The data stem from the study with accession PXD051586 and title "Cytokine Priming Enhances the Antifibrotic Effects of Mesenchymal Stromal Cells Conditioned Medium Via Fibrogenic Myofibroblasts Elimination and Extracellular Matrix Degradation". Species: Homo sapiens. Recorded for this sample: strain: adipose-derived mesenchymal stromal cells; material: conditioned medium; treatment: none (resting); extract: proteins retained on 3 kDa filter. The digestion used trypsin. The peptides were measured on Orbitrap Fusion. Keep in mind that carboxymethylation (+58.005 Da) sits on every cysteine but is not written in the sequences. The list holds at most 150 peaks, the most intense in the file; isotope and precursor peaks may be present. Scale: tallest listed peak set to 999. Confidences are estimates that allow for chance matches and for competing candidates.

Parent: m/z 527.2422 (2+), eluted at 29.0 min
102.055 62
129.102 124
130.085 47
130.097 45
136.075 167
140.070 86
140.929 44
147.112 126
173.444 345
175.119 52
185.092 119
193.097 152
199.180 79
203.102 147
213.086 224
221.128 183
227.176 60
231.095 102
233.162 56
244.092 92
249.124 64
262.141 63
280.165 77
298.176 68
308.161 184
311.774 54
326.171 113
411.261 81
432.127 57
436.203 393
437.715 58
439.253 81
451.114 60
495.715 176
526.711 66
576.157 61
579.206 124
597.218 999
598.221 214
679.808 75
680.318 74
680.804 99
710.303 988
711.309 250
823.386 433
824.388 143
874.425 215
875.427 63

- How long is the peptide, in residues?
  Number of residues: 9.

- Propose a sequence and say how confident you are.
  ETILCSSDK - very strong

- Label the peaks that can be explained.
  102.055 (a1), 129.102 (y1-H2O), 130.085 (y1-NH3), 147.112 (y1), 199.180 (int(IL-CO)), 203.102 (a2), 213.086 (b2-H2O), 227.176 (int(IL)), 231.095 (b2), 262.141 (y2), 326.171 (b3-H2O), 436.203 (y4), 439.253 (b4-H2O), 451.114 (int(CSSD)), 579.206 (y5-H2O), 597.218 (y5), 598.221 (y5 isotope), 710.303 (y6), 711.309 (y6 isotope), 823.386 (y7), 824.388 (y7 isotope)

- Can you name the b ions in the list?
  b2.

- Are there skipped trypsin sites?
  None present.

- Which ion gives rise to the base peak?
  Peak at m/z 597.218, assigned y5: the last 5 residues (CSSDK), charge 1+.